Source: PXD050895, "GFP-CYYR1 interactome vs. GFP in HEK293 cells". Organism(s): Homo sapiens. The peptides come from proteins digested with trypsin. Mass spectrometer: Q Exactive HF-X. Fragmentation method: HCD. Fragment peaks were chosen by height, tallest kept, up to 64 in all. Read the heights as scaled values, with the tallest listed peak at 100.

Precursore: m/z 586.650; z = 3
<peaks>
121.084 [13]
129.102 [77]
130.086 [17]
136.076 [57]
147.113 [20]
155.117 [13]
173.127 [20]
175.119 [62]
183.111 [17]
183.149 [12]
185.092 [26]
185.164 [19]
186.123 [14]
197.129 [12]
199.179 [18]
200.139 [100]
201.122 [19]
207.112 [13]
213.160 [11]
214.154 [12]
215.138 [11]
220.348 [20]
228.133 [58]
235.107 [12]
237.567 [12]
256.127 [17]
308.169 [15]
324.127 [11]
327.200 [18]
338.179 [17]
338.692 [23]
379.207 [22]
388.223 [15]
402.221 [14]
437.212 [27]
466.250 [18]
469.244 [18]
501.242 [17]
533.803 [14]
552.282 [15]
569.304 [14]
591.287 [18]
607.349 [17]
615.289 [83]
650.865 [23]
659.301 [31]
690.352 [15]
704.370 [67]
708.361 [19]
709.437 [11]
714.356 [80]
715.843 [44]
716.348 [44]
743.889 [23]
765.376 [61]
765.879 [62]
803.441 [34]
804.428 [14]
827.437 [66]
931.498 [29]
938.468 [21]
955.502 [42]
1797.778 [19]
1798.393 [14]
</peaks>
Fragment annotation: 175.119: y1; 338.179: y2; 501.242: y3; 615.289: y4; 714.356: y5; 827.437: y6; 955.502: y7; 308.169: b3; 437.212: b4; 591.287: b6; 704.370: b7; 803.441: b8; 402.221: b8^2; 931.498: b9; 466.250: b9^2; 938.468: y7-NH3; 324.127: internal GHE; 327.200: internal LVN; 136.076: immonium Y
Proposed sequence: LGHEPGLVQLVNYYR (confidence 99%)
Modifications: none
Chemical formula: C81H124N22O22
Calculated monoisotopic mass: 1756.9261 Da
Explained intensity: 39%
Backbone bonds with an ion: 11 of 14
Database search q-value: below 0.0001
Source protein: Tubulin--tyrosine ligase (TTL, Q8NG68)
Taxon: Homo sapiens
Observed mass: 1756.928 Da